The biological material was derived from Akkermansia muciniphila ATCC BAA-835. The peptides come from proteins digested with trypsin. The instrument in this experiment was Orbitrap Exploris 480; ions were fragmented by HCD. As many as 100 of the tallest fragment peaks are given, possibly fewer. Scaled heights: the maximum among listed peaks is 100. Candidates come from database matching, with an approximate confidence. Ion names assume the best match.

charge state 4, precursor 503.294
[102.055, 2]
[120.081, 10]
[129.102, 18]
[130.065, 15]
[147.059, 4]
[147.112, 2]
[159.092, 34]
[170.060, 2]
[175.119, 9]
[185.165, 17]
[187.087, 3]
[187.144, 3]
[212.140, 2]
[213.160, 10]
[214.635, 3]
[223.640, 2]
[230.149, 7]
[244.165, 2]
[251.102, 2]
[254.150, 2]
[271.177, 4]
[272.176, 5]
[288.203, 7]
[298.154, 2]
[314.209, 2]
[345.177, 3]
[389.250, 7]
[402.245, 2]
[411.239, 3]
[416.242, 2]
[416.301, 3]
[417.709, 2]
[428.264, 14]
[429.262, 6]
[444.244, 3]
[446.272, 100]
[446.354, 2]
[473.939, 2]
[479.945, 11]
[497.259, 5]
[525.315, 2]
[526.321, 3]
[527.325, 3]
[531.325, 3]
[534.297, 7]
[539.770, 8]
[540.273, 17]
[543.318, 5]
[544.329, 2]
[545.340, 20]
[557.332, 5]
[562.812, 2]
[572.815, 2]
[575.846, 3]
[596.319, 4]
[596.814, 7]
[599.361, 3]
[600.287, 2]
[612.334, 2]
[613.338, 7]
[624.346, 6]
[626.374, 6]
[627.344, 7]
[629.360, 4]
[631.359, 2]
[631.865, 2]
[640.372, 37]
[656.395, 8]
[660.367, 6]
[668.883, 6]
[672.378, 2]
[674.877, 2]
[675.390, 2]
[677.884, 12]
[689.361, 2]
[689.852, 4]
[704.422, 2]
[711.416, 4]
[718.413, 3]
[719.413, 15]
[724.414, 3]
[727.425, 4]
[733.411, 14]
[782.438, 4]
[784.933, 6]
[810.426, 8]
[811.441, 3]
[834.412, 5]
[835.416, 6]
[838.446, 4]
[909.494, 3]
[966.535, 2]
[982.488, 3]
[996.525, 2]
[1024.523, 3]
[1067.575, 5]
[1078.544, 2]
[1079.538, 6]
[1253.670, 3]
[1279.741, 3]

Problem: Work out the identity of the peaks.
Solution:
- y1, 175.12
- y2, 288.20
- y3, 389.25
- y4, 446.27
- y4 2+, 223.64
- y5, 545.34
- y9 2+, 572.82
- y10 2+, 629.36
- y11 2+, 677.88
- y12 2+, 727.43
- y13 2+, 784.93
- b2, 213.16
- b3, 314.21
- b5, 557.33
- b6, 656.40
- b10 2+, 575.85
- b11, 1279.74
- b11 2+, 640.37
- b12 2+, 733.41
- y2-NH3, 271.18
- y4-H2O, 428.26
- y4-H2O 2+, 214.64
- y5-H2O, 527.33
- y11-H2O 2+, 668.88
- y12-H2O 2+, 718.41
- b11-H2O 2+, 631.36
- b11-NH3 2+, 631.87
- b12-H2O 2+, 724.41
- a2, 185.17
- int(TK-H2O), 212.14
- int(TK), 230.15
- int(TKD), 345.18
- int(VTKD), 444.24
- int(RQEW), 600.29
- int(PIRQE), 624.35
- int(PIRQEW), 810.43
- imm. E, 102.06
- imm. W, 159.09

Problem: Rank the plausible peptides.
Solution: LVTKDVPIRQEWVGTLR
Confidence: 99%

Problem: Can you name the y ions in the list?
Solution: y1, y2, y3, y4, y5, y9, y10, y11, y12 and y13.